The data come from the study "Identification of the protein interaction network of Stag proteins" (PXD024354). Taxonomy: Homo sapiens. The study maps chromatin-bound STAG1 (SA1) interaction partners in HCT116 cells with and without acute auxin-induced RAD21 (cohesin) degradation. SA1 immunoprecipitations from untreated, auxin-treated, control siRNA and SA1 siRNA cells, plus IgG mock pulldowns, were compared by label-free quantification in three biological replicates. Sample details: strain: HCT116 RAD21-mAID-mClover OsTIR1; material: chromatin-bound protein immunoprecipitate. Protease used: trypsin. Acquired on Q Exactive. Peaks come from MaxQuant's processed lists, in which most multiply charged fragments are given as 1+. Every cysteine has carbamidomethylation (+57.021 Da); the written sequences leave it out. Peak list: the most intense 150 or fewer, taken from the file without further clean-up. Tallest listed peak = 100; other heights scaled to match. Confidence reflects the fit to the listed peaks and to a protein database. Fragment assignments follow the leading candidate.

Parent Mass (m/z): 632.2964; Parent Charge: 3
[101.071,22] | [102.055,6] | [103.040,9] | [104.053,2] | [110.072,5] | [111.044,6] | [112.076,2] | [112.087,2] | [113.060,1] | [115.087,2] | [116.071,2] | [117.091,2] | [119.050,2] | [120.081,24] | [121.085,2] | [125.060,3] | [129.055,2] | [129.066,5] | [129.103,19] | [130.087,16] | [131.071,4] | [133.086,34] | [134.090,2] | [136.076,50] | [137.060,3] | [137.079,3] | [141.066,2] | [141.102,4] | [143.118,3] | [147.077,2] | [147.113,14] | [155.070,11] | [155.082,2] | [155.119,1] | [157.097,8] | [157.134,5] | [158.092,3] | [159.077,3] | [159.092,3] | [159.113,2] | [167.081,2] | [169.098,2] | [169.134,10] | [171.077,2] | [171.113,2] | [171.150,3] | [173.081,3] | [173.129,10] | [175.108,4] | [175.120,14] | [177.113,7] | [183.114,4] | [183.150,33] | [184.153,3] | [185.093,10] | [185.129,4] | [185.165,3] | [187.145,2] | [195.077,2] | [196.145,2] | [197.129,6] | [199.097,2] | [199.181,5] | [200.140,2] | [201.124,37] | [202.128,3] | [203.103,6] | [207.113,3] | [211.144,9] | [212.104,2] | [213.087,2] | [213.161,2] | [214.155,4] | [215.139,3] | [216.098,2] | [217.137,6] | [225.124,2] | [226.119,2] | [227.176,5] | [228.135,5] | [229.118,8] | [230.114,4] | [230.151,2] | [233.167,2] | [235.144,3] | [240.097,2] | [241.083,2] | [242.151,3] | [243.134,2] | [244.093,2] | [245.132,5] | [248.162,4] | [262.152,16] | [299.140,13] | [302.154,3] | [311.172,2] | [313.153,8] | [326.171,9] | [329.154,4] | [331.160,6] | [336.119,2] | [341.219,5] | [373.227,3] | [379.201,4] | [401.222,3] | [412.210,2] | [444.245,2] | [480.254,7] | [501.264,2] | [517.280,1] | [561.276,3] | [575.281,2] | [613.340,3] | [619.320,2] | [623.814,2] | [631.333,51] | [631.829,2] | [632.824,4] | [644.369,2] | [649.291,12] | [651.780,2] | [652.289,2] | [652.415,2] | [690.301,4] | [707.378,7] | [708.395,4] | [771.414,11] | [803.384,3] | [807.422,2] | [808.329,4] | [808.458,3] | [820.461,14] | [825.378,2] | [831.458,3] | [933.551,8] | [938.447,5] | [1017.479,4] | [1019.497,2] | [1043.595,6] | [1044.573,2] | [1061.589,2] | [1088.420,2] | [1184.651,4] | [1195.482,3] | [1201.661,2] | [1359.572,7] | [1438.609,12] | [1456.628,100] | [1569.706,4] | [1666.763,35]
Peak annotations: y1+ at 175.120, y2+ at 262.152, y6+ at 649.291, y11+ at 1088.420, y13++ at 651.780, y14+ at 1359.572, y15+ at 1456.628, y16+ at 1569.706, y17+ at 1666.763, b2+ at 229.118, b3+ at 326.171, y1-NH3+ at 158.092, y15-H2O+ at 1438.609, y17-NH3++ at 825.378, a2+ at 201.124, int SAG at 216.098, E immonium at 102.055, R-NH3 immonium at 112.087, a2+ isotope at 202.128
Possible peptides:
1) DLPIPGTISSAGDGNSESR plus a sodium ion in place of a proton (+21.982 Da), site not determined, 0.40
Observed mass: 1893.867 Da